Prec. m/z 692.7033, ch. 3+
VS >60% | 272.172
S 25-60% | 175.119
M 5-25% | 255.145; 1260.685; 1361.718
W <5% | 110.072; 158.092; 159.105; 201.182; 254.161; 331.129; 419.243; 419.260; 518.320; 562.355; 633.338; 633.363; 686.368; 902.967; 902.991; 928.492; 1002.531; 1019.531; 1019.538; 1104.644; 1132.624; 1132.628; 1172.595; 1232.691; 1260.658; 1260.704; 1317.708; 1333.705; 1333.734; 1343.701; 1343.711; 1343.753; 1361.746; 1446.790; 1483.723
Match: (itraq8)-NVDRTELQTITNDPR
How sure: 99%
Alternative assignments: none in contention
Modified residues: an iTRAQ 8-plex tag on the N-terminus | Explained intensity: 76% | Cleavages seen: 9 of 14 | Protein match: Collagen type VI alpha 3 chain (COL6A3, A0ABI7X184) | Taxon: Felis catus | Neutral mass: 2075.088 Da | Stretches of unproven order: R4-E6, I10-D13
Peak identities: 175.12: y1, 272.17: y2, 419.26: b1, 518.32: b2, 633.36: b3, 1019.54: b6, 1132.63: b7, 1260.69: b8, 1361.75: b9, 902.97: b13²⁺, 158.09: y1-NH3, 254.16: y2-H2O, 255.15: y2-NH3, 1002.53: b6-NH3, 1343.71: b9-H2O, 1232.69: a8, 1333.73: a9

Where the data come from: The sample analysed here came from Felis catus. Conditions of this sample: time: 7 days post-infection. Enzymatic digestion was performed using trypsin. Instrument of acquisition: TripleTOF 5600.